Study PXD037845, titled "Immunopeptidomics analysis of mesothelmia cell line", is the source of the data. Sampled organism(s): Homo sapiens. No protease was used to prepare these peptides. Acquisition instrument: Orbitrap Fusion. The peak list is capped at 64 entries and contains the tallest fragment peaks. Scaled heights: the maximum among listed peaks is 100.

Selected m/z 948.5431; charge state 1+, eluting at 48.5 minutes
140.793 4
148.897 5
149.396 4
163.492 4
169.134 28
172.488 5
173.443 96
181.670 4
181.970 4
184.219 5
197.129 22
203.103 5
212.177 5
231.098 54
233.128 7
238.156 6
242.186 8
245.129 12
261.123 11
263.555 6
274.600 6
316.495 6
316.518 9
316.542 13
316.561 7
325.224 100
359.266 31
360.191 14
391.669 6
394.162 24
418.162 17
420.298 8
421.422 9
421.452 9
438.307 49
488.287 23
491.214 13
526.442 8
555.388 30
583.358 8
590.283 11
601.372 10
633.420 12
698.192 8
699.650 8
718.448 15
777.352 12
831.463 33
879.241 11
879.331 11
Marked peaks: y3 = 359.266, y5 = 555.388, y6 = 718.448, b2 = 231.098, b3 = 394.162, b4 = 491.214, b5 = 590.283, b7 = 831.463, a2 = 203.103, int PVK = 325.224, int YPV = 360.191, int PVKI = 438.307, int YPVK = 488.287
Suggested sequence: TEYPVKIV [0.99]
Formula: C45H73N9O13
Calculated mass: 947.5328 Da
Error: +3.2 ppm
Explained intensity: 49%
Observed mass: 947.536 Da